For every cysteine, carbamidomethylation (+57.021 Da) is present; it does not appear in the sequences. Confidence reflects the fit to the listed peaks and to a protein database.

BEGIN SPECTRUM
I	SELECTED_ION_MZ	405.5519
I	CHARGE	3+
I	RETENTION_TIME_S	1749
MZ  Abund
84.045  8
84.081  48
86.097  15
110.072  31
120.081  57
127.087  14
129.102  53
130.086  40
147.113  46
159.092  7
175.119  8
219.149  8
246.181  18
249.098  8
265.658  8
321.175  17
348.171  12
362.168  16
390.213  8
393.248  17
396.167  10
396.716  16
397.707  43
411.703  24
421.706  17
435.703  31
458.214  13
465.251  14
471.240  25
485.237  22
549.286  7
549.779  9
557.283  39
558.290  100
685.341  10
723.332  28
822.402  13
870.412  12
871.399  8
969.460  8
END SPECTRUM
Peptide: VWRDQHFVK, probability 99%
PTMs: none | Elemental formula: C57H83N17O13 | Theoretical neutral mass: 1213.6356 Da | Precursor mass error: -1.4 ppm | Share of listed intensity explained: 69% | Bonds covered: 7 of 8 | Protein: Transferrin receptor protein 1 (TFRC, P02786) | Protein's organism: Homo sapiens | Neutral mass: 1213.634 Da | Order not shown by the fragments: R3-D4
Peak annotations: 558.290 (y_8 2+), 120.081 (F immonium), 129.102 (y_1-H2O), 84.081 (K-NH3 immonium), 147.113 (y_1), 130.086 (y_1-NH3), 557.283 (b_4), 110.072 (H immonium), 411.703 (b_6 2+), 485.237 (b_7 2+), 246.181 (y_2), 393.248 (y_3), 321.175 (y_5-NH3 2+), 465.251 (y_7 2+), 822.402 (b_6), 458.214 (internal WRD), 685.341 (b_5), 549.779 (y_8-NH3 2+), 969.460 (b_7), 265.658 (y_4 2+), 84.045 (Q-NH3 immonium), 549.286 (y_8-H2O 2+), 159.092 (W immonium)

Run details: Organism: Homo sapiens. Sample details: strain: U2OS; extract: His10-SUMO-2 conjugate purification (denaturing). Cleaved with trypsin. MS2 fragmentation method: HCD.